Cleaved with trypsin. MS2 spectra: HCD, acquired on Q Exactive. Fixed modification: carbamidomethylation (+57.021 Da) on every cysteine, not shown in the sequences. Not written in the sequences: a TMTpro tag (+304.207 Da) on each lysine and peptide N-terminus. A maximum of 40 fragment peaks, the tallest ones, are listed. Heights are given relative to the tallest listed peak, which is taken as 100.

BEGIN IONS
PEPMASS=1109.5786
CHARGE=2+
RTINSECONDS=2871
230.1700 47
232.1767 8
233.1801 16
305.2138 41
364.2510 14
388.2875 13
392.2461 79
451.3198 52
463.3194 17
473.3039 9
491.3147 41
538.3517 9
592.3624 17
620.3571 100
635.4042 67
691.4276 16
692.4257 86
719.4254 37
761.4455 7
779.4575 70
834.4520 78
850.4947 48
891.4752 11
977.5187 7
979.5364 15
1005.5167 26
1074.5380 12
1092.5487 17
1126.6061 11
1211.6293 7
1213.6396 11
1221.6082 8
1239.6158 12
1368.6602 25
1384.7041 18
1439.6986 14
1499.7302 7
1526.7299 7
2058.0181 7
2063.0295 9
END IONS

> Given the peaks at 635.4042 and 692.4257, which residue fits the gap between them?
Between the peaks lies a gap of 57.0215, matching glycine (G), for which the residue mass is 57.0215.

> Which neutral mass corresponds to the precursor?
2217.143 Da. Working: subtract the proton mass 1.00728 from the m/z, then multiply by 2.

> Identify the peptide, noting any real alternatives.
{"SVEVDGNSFEASGPSK": "high"}

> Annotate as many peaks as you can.
620.3571 [b3]; 692.4257 [y4]; 392.2461 [b1]; 834.4520 [b5]; 779.4575 [y5]; 635.4042 [y3]; 451.3198 [y1]; 850.4947 [y6]; 491.3147 [b2]; 305.2138 [whole tag]; 719.4254 [b4]; 1005.5167 [b7]; 1368.6602 [b10]; 1384.7041 [y11]; 592.3624 [a3]; 1092.5487 [b8]; 463.3194 [a2]; 691.4276 [a4]; 979.5364 [y7]; 1439.6986 [b11]; 364.2510 [a1]; 1239.6158 [b9]; 1074.5380 [b8-18]; 1213.6396 [y9]; 891.4752 [b6]; 1126.6061 [y8]; 538.3517 [y2]; 473.3039 [b2-18]; 1221.6082 [b9-18]; 1211.6293 [a9]; 977.5187 [a7]; 1526.7299 [b12]; 1499.7302 [y12]; 761.4455 [y5-18]

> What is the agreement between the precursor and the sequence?
Since the calculated m/z is 1109.5778, the error works out to +0.7 ppm.